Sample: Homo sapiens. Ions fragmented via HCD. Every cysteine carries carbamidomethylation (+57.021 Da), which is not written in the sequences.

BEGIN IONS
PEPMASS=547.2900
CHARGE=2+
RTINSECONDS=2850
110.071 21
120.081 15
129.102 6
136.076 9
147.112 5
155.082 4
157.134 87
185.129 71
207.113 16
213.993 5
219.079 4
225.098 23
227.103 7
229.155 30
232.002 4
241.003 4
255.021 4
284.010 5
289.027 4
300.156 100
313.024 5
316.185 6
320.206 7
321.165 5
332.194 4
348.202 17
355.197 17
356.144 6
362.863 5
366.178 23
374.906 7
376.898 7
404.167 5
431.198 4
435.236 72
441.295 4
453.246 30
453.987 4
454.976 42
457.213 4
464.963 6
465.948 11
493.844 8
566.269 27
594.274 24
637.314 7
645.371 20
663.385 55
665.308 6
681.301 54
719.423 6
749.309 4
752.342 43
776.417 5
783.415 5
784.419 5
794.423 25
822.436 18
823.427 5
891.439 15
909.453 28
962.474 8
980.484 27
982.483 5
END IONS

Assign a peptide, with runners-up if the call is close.
1. IADMPLHSPL, probability 99%

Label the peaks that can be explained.
  110.07 Imm-H
  157.13 a2
  185.13 b2
  225.10 internal HS
  229.16 y2
  300.16 b3
  316.19 y3
  332.19 y6²⁺
  348.20 internal PLH
  431.20 b4
  435.24 y4-H2O
  453.25 y4
  457.21 internal DMPL
  645.37 y6-H2O
  663.39 y6
  776.42 y7-H2O
  794.42 y7
  891.44 y8-H2O
  909.45 y8
  962.47 b9
  980.48 y9

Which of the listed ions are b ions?
b2, b3, b4 and b9.

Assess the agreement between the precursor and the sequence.
Using the theoretical m/z of 547.2892, one obtains an error of +1.5 ppm.